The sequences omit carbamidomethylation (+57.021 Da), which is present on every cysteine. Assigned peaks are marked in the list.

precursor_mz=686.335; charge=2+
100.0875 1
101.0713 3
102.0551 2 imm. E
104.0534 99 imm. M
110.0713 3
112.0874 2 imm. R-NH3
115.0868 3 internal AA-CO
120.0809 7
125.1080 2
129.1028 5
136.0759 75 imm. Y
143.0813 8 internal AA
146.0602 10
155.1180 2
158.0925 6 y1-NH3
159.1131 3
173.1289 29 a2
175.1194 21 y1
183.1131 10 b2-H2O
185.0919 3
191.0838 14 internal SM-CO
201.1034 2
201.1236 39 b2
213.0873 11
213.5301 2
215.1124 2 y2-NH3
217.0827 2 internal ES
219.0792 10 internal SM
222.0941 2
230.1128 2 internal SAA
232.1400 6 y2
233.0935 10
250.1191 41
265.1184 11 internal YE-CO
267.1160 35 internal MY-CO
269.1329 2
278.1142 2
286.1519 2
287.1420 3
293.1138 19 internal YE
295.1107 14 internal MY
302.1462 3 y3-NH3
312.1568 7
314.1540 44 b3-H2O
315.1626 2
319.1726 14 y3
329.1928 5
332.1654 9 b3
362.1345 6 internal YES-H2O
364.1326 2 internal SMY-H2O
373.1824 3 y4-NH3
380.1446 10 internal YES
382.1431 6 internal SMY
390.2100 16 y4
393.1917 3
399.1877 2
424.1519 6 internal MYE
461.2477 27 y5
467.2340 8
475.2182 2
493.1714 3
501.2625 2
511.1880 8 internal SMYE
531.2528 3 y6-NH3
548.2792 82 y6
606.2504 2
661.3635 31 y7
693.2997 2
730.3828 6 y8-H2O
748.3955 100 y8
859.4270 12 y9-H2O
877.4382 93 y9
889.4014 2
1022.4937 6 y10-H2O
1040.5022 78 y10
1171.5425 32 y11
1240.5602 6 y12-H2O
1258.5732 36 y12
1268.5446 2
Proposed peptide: ISMYESLSAASGR
Confidence: 99%
Modified residues: none; Formula: C57H94N16O21S; Intensity explained: 87%; Protein match: Lysine--tRNA ligase (lysS, A0ACD4B866); Position in protein: 337-349; Order taken from the database: none

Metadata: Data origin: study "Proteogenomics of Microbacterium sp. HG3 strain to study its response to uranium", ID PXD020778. The sample was sourced from Microbacterium sp. The proteins had been digested by trypsin. For these measurements the instrument was Q Exactive HF.